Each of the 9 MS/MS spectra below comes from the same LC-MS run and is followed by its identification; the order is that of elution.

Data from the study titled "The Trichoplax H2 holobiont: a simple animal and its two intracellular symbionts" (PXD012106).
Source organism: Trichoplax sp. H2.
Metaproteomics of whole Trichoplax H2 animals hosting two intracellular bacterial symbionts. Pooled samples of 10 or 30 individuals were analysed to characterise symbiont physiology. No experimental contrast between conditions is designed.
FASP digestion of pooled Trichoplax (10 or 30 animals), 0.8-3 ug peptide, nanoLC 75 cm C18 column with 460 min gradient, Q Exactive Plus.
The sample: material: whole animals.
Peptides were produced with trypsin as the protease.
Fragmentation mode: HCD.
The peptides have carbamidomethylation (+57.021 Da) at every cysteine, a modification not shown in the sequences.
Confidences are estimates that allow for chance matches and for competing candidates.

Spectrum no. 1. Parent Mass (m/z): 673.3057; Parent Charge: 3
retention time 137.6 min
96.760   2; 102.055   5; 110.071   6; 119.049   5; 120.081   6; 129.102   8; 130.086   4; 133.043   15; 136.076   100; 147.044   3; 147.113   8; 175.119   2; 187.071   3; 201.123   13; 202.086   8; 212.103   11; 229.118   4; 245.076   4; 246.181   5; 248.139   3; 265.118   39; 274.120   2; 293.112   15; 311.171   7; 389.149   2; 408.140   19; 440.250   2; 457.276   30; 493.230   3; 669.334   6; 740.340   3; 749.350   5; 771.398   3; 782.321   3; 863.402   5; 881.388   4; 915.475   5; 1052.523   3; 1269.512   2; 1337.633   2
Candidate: YEDICPSTHNMNVPNVK (0.99)
Chemical formula: C85H132N24O29S2 | Bonds covered: 9 of 16 | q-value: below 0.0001
Annotation:
mz,ion
147.113,y(1)
246.181,y(2)
457.276,y(4)
915.475,y(8)
1052.523,y(9)
669.334,y(12)++
749.350,y(13)++
863.402,y(15)++
293.112,b(2)
408.140,b(3)
129.102,y(1)-H2O
130.086,y(1)-NH3
440.250,y(4)-NH3
740.340,y(13)-H2O++
265.118,a(2)
201.123,internal DI-CO
212.103,internal PN
229.118,internal DI
245.076,internal ED
274.120,internal IC
311.171,internal NVP
389.149,internal DIC
102.055,imm(E)
110.071,imm(H)
133.043,imm(C(cam))
136.076,imm(Y)

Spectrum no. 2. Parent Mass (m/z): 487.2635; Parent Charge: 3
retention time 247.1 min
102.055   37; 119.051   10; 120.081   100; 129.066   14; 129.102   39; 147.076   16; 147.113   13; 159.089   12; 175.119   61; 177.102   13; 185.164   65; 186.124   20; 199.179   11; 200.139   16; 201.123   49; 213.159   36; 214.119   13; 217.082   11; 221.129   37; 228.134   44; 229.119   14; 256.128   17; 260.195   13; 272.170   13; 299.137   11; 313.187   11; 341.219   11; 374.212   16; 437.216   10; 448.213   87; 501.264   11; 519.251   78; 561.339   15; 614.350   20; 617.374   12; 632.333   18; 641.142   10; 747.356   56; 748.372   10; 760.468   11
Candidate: SSVINLVDLAGSER (0.99)
Chemical formula: C61H106N18O23 | Bonds covered: 7 of 13 | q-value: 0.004
Annotation:
mz,ion
175.119,y(1)
448.213,y(4)
519.251,y(5)
632.333,y(6)
747.356,y(7)
501.264,b(5)
614.350,b(6)
256.128,b(3)-H2O
147.076,a(2)
341.219,internal INL
102.055,imm(E)

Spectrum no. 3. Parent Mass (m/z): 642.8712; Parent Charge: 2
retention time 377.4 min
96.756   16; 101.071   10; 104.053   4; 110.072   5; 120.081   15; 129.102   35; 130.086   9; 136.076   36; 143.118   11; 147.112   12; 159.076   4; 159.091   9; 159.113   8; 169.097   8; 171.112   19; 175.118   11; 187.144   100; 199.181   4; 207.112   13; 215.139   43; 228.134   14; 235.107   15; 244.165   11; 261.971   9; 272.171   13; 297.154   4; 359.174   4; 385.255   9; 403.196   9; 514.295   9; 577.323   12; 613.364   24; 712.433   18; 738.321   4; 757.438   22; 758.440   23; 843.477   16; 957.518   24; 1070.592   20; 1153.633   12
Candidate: TILNMVVEIPR (0.99)
Chemical formula: C57H101N15O16S | Bonds covered: 9 of 10 | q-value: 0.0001
Annotation:
mz,ion
175.118,y(1)
272.171,y(2)
385.255,y(3)
514.295,y(4)
613.364,y(5)
712.433,y(6)
843.477,y(7)
957.518,y(8)
1070.592,y(9)
215.139,b(2)
187.144,a(2)
228.134,internal LN
359.174,internal LNM
104.053,imm(M)

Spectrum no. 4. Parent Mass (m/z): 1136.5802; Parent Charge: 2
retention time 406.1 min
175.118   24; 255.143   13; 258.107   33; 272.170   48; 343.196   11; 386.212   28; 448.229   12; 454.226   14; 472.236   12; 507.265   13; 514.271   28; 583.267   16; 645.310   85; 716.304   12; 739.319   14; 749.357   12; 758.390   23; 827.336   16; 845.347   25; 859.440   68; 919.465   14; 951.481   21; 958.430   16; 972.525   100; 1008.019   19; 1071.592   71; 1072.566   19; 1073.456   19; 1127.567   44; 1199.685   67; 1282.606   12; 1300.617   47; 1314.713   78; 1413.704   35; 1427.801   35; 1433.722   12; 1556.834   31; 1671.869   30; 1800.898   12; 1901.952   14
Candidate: AGELTEDEIDKVITIMQNPR (0.99)
Chemical formula: C96H162N26O35S | Bonds covered: 17 of 19 | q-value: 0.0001
Annotation:
mz,ion
175.118,y(1)
272.170,y(2)
386.212,y(3)
514.271,y(4)
645.310,y(5)
758.390,y(6)
859.440,y(7)
972.525,y(8)
1071.592,y(9)
1199.685,y(10)
1314.713,y(11)
1427.801,y(12)
1556.834,y(13)
1671.869,y(14)
1800.898,y(15)
1901.952,y(16)
951.481,y(16)++
1008.019,y(17)++
258.107,b(3)
472.236,b(5)
716.304,b(7)
845.347,b(8)
958.430,b(9)
1073.456,b(10)
1300.617,b(12)
1413.704,b(13)
255.143,y(2)-NH3
454.226,b(5)-H2O
583.267,b(6)-H2O
827.336,b(8)-H2O
1282.606,b(12)-H2O
1127.567,parent-H2O++
343.196,internal DKV

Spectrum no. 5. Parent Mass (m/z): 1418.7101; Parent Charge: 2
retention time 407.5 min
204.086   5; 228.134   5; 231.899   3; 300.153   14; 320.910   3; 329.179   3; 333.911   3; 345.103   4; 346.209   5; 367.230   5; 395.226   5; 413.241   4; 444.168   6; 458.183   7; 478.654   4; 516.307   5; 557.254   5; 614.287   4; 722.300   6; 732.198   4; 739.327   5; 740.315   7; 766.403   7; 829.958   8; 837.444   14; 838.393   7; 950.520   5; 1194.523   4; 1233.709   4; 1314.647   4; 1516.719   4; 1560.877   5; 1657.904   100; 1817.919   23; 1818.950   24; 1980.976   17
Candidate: EGIINDDVYCPPETAVLLASYAVQAK (0.90)
Chemical formula: C126H198N30O42S | Bonds covered: 12 of 25 | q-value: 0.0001
Annotation:
mz,ion
346.209,y(3)
516.307,y(5)
766.403,y(7)
837.444,y(8)
950.520,y(9)
1233.709,y(12)
1560.877,y(15)
1657.904,y(16)
1817.919,y(17)
1980.976,y(18)
300.153,b(3)
413.241,b(4)
329.179,y(3)-NH3
395.226,b(4)-H2O
739.327,b(7)-H2O
740.315,b(7)-NH3
838.393,b(8)-H2O
228.134,internal IN
345.103,internal NDD
444.168,internal NDDV
458.183,internal INDD

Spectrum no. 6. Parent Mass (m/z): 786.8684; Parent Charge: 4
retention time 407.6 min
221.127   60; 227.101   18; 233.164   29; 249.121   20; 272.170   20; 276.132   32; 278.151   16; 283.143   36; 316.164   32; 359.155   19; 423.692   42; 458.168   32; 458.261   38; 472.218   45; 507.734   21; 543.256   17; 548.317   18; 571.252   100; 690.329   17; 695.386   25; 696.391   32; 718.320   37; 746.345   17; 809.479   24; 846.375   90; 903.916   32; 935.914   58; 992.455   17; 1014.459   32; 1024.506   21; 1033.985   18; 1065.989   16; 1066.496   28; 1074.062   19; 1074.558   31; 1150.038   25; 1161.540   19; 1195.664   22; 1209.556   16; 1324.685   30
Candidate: CPEALFQPAFLGM(ox)ESAGIHETTYNSVMK (0.90)
Chemical formula: C138H210N34O44S3 | Bonds covered: 10 of 27
Annotation:
mz,ion
278.151,y(2)
1209.556,y(10)
690.329,y(12)++
935.914,y(17)++
992.455,y(18)++
1065.989,y(19)++
1150.038,y(21)++
458.168,b(4)
571.252,b(5)
718.320,b(6)
846.375,b(7)
1014.459,b(9)
1161.540,b(10)
903.916,y(17)-CH4SO++
1033.985,y(19)-CH4SO++
543.256,a(5)
316.164,internal PAF
1066.496,y(19)++ 13C

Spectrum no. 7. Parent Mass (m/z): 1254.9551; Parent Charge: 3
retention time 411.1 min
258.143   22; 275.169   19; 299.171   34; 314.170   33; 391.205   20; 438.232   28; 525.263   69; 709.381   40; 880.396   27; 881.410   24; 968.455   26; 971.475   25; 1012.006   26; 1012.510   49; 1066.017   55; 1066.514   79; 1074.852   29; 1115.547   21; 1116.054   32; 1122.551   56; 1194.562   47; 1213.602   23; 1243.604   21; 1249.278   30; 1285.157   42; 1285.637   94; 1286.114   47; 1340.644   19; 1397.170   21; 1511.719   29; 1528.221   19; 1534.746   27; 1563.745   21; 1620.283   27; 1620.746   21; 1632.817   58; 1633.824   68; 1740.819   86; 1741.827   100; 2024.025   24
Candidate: ALELDSLNNSHPIEVPVGHPSEVDEIFDAISYQK (0.90)
Chemical formula: C167H256N42O57 | Bonds covered: 12 of 33 | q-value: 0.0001
Annotation:
mz,ion
275.169,y(2)
438.232,y(3)
525.263,y(4)
709.381,y(6)
971.475,y(8)
1213.602,y(10)
1740.819,y(15)
1066.017,y(19)++
1115.547,y(20)++
1397.170,y(25)++
314.170,b(3)
1194.562,b(11)
1632.817,b(15)
1012.006,b(19)++
258.143,y(2)-NH3
1249.278,parent-NH3+++
391.205,internal PVGH
1012.510,b(19)++ 13C
1066.514,y(19)++ 13C
1116.054,y(20)++ 13C
1633.824,b(15) 13C
1741.827,y(15) 13C

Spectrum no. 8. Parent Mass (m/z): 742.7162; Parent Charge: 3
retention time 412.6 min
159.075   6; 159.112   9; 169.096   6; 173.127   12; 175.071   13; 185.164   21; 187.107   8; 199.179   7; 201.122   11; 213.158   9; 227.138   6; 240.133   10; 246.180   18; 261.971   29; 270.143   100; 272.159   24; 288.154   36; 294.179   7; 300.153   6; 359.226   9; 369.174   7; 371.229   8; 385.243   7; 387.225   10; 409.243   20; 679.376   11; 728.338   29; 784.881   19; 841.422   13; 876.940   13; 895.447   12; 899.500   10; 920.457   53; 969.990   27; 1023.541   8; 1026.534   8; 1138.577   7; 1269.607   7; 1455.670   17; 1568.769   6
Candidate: SSLVSAILGEMDKSEGNVYVK (0.99)
Chemical formula: C96H160N24O34S | Bonds covered: 14 of 20 | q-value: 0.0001
Annotation:
mz,ion
246.180,y(2)
409.243,y(3)
679.376,y(6)
895.447,y(8)
1023.541,y(9)
1138.577,y(10)
1269.607,y(11)
1455.670,y(13)
728.338,y(13)++
784.881,y(14)++
841.422,y(15)++
876.940,y(16)++
920.457,y(17)++
969.990,y(18)++
1026.534,y(19)++
175.071,b(2)
288.154,b(3)
387.225,b(4)
270.143,b(3)-H2O
359.226,a(4)
159.075,internal SA
159.112,internal VS-CO
169.096,internal VS-H2O
173.127,internal SL-CO
185.164,internal LV-CO
187.107,internal VS
201.122,internal SL
213.158,internal LV
272.159,internal SAI
300.153,internal LGE
371.229,internal LVSA
385.243,internal SAIL

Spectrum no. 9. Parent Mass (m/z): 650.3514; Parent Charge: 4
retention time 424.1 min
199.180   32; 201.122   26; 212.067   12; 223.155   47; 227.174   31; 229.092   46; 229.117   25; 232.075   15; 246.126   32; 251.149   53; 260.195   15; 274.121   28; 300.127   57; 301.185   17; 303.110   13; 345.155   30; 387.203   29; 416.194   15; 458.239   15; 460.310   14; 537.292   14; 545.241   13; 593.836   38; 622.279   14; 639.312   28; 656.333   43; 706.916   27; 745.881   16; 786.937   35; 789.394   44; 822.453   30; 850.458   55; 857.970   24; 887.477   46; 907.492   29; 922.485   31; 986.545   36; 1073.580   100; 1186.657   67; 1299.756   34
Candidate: NNAITAAVEAACLILSVDETIKGPK (0.99)
Chemical formula: C112H192N30O38S | Bonds covered: 14 of 24 | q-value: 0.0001
Annotation:
mz,ion
301.185,y(3)
887.477,y(8)
986.545,y(9)
1073.580,y(10)
537.292,y(10)++
1186.657,y(11)
593.836,y(11)++
1299.756,y(12)
706.916,y(13)++
786.937,y(14)++
822.453,y(15)++
857.970,y(16)++
922.485,y(17)++
229.092,b(2)
300.127,b(3)
656.333,b(7)
212.067,b(2)-NH3
639.312,b(7)-NH3
199.180,internal LI-CO
201.122,internal LS
227.174,internal LI
229.117,internal VE
232.075,internal AC
246.126,internal CL-CO
274.121,internal CL
303.110,internal AAC
345.155,internal ACL
387.203,internal CLI
416.194,internal AACL
458.239,internal ACLI